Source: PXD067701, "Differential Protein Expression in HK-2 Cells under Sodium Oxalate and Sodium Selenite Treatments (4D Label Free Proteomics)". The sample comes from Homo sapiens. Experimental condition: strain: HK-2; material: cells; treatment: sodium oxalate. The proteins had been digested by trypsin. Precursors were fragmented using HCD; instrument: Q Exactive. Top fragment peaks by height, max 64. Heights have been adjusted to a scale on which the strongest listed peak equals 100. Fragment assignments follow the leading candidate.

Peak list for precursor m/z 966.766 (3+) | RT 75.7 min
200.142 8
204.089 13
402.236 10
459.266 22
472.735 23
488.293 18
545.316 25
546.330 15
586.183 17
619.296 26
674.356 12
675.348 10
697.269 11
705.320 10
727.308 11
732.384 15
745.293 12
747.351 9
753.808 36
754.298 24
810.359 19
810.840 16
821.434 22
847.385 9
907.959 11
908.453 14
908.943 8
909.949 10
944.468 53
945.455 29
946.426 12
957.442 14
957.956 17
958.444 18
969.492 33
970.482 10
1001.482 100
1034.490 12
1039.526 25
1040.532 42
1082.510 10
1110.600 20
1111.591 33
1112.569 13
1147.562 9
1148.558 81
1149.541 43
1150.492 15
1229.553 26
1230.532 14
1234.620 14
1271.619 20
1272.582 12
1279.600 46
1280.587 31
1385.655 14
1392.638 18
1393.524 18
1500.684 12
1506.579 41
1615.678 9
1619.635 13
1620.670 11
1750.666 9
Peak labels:
- y4, 402.236
- y5, 459.266
- y6, 619.296
- y7, 732.384
- y8, 847.385
- y9, 944.468
- y9 2+, 472.735
- y10, 1001.482
- y11, 1148.558
- y12, 1279.600
- b13, 1506.579
- b13 2+, 753.808
- b14, 1619.635
- b14 2+, 810.359
- b13-NH3 2+, 745.293
Putative peptide: LDQTDMHGDSEYNIMFGPDIC(cam)GPGTK, 90%
Chemical formula: C122H184N32O44S3; Explained intensity: 38%; Cleavages seen: 10 of 25; Source protein: Calreticulin (CALR, P27797); Location: 117-142; Taxon: Homo sapiens; Peptide ends: one end was not made by the enzyme; Order taken from the database: L1-N13, P23-K26